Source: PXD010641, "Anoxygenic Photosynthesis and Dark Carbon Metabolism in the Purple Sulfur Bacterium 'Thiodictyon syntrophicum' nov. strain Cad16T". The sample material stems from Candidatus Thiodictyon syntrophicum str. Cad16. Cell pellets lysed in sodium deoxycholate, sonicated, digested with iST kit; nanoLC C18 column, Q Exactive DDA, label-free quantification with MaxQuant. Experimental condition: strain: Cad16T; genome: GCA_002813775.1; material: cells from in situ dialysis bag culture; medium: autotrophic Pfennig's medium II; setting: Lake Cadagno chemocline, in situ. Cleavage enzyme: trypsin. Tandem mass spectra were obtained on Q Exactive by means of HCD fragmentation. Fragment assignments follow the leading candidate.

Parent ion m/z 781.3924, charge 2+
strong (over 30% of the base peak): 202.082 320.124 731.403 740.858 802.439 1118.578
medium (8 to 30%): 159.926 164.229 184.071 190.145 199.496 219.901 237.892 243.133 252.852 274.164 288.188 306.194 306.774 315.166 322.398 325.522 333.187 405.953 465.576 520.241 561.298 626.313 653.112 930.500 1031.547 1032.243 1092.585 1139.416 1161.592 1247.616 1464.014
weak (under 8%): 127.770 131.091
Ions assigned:
y3 333.187
y5 561.298
y7 731.403
y8 802.439
y9 930.500
y10 1031.547
y11 1118.578
y12 1247.616
b2 202.082
b3 315.166
b2-H2O 184.071
internal-LE 243.133
Call: SNLESTQAGLEVGTR - high, 99%
PTMs: none
Explained intensity: 57%
Cleavages seen: 9 of 14
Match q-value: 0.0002
From protein: Type I secretion protein TolC (THSYN_21580, A0A2K8UCQ1)
Protein positions: 380-394
Species: Candidatus Thiodictyon
Measured neutral mass: 1560.770 Da
Residues the ladder does not order: S1-N2, G9-L10, E11-V12, G13-R15